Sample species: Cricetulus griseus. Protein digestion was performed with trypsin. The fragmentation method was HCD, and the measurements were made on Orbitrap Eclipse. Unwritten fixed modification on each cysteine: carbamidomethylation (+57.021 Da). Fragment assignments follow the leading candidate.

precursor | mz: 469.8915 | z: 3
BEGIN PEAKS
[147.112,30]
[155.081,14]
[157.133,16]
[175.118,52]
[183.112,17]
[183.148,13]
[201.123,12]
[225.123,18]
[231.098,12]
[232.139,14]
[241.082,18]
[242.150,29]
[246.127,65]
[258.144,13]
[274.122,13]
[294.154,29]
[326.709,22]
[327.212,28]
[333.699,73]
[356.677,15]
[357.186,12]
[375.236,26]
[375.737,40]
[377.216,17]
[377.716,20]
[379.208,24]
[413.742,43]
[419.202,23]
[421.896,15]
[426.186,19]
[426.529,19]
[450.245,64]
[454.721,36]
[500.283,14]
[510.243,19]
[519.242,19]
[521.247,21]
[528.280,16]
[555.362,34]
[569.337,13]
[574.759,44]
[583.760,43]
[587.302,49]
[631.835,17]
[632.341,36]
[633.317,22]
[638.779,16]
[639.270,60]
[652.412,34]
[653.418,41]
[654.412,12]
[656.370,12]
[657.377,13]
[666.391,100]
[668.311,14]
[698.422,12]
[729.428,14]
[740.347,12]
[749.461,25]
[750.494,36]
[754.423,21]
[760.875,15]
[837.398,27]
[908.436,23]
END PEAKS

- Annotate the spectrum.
    175.118 y1
  225.123 b2-NH3
  232.139 y2
  242.150 b2
  294.154 y5++
  379.208 y3
  419.202 y7++
  450.245 y4
  454.721 y8++
  510.243 y9-H2O++
  519.242 y9++
  574.759 y10-H2O++
  583.760 y10++
  587.302 y5
  638.779 y11-H2O++
  639.270 y11-NH3++
  837.398 y7
  908.436 y8

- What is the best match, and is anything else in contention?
  LQEEASYHAFGR (almost certain)
Another precursor seems to contribute: KGGDGIKPPPIIGR/3 at m/z 468.95, with b6 528.280, y5 555.362, y6 652.412, b7 656.370, y7 749.461